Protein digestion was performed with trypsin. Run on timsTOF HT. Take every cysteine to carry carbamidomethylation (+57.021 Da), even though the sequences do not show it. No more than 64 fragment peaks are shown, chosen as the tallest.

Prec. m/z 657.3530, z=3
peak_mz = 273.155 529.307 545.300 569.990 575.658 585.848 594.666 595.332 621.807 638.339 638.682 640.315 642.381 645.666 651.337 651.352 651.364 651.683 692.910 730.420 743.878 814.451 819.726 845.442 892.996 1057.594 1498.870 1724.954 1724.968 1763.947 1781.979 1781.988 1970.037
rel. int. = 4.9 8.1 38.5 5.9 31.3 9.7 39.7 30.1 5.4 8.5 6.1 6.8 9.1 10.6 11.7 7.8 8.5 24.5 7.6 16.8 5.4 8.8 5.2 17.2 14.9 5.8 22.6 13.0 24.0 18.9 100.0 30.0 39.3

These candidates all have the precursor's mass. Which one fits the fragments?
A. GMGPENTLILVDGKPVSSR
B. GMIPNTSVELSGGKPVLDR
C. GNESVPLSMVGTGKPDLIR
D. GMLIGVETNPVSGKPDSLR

GMGPENTLILVDGKPVSSR (A).

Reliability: secure, 99%
Annotated peaks: 1781.979 [y(17)], 594.666 [y(17)^3], 1970.037 [parent], 545.300 [y(5)], 575.658 [y(16)^3], 651.683 [parent-NH3^3], 1498.870 [y(14)], 1763.947 [y(17)-H2O], 845.442 [y(8)], 730.420 [y(7)], 1724.954 [y(16)], 585.848 [y(11)^2], 642.381 [y(12)^2], 814.451 [y(15)^2], 638.339 [y(18)^3], 529.307 [y(10)^2], 651.352 [parent-H2O^3], 692.910 [y(13)^2], 1057.594 [y(10)], 273.155 [y(5)^2]